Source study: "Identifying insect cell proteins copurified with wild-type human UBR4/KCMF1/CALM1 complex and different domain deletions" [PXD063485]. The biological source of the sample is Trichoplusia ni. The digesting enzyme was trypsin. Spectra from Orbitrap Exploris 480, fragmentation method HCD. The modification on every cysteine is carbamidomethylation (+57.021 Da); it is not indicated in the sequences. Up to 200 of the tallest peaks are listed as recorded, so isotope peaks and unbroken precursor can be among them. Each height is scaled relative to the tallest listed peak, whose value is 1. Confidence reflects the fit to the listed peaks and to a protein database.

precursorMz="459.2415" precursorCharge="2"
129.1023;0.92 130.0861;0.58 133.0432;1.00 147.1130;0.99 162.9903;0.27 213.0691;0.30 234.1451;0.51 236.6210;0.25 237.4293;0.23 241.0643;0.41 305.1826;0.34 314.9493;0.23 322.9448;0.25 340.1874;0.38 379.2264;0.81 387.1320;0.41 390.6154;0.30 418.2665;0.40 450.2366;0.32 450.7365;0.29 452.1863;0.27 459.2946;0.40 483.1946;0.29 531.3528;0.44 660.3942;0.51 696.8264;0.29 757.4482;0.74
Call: CPEILASK
Chance of being right: 0.99
Mods: only the fixed ones | Monoisotopic mass: 916.4688 Da | Share of listed intensity explained: 71% | Cleavages seen: 7 of 7 | Taxon: Trichoplusia ni | Precursor neutral mass: 916.468 Da | Stretches of unproven order: none
Fragment ions:
* 147.11 = y1
* 234.15 = y2
* 305.18 = y3
* 418.27 = y4
* 531.35 = y5
* 660.39 = y6
* 757.45 = y7
* 379.23 = y7^2
* 387.13 = b3
* 129.10 = y1-H2O
* 130.09 = y1-NH3
* 133.04 = a1
* 450.24 = parent-H2O^2
* 340.19 = internal-PEI
* 450.74 = parent-H2O^2 isotope